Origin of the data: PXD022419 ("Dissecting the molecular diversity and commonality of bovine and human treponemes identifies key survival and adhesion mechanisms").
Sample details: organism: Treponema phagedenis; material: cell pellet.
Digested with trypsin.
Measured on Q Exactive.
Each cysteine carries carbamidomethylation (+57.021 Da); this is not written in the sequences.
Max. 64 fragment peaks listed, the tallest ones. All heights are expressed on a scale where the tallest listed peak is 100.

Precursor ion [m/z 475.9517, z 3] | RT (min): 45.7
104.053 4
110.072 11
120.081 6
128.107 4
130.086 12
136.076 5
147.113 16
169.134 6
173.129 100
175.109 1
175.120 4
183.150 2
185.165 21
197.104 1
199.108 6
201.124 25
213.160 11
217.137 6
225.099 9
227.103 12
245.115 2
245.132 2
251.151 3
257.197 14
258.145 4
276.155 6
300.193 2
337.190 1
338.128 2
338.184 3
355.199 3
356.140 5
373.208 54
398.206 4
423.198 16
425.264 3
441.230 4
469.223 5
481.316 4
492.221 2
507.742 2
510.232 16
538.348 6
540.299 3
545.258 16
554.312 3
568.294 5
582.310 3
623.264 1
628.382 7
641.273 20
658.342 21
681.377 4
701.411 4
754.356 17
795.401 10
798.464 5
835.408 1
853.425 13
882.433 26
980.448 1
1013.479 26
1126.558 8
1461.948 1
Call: KPIAAFPYILHR
ID confidence: highly likely
Chemical formula: C70H108N18O14 | Monoisotopic mass: 1424.8292 Da | Precursor mass error: +2.8 ppm | Intensity explained: 9% | Backbone bonds with an ion: 6 of 11 | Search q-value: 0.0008 | Observed mass: 1424.833 Da | Order not shown by the fragments: K1-A5, L10-H11
Identified fragments:
175.120  y1+
425.264  y3+
538.348  y4+
701.411  y5+
798.464  y6+
481.316  b5+
628.382  b6+
110.072  immonium H
120.081  immonium F
136.076  immonium Y
Looks chimeric with: SLVLMSHLGDPEK/3 at m/z 475.92, with y1+ 147.113, b2+ 201.124, y2+ 276.155, b3+ 300.193, y3+ 373.208, y5+ 545.258, y6+ 658.342, y7+ 795.401, y8+ 882.433, y9+ 1013.479, y10+ 1126.558